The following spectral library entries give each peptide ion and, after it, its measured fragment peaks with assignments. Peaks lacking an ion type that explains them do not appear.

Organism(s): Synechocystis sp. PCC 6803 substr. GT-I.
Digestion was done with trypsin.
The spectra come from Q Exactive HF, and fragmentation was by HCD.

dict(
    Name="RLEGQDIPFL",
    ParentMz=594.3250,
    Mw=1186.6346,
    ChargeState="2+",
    msms=[(86.097, 31, "immonium L/I"), (101.071, 2, "immonium Q"), (120.081, 9, "immonium F"), (132.102, 4, "y1"), (217.134, 35, "internal PF-CO"), (245.129, 36, "internal PF"), (279.171, 16, "y2"), (350.175, 4, "b6^2"), (376.223, 38, "y3"), (399.235, 4, "b3"), (406.716, 2, "b7^2"), (584.314, 2, "b5"), (682.314, 3, "b6-NH3"), (699.342, 100, "b6"), (784.432, 4, "a7"), (812.426, 60, "b7"), (1028.553, 2, "a9"), (1056.549, 3, "b9")]
)
How sure: almost certain

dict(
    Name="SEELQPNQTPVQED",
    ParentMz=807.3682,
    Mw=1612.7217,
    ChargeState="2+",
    msms=[(134.045, 19, "y1"), (189.087, 11, "a2"), (197.129, 14, "internal PV"), (212.103, 9, "internal PN"), (217.082, 57, "b2"), (225.123, 10, "internal EL-H2O"), (242.150, 9, "internal LQ"), (243.134, 8, "internal EL"), (245.077, 31, "y2-H2O"), (258.109, 9, "internal QE"), (263.088, 9, "y2"), (325.188, 18, "internal PVQ"), (328.114, 11, "b3-H2O"), (340.161, 11, "internal QPN"), (346.125, 85, "b3"), (353.182, 10, "internal ELQ-H2O"), (371.193, 11, "internal ELQ"), (373.135, 28, "y3-H2O"), (391.147, 16, "y3"), (431.213, 8, "a4"), (441.209, 28, "internal PNQT"), (454.229, 11, "internal PVQE"), (459.208, 37, "b4"), (569.257, 19, "b5-H2O"), (587.267, 100, "b5"), (637.331, 15, "internal PNQTPV"), (688.315, 20, "y6"), (1009.457, 13, "b9-H2O"), (1010.443, 14, "b9-NH3"), (1027.470, 80, "b9")]
)
How sure: almost certain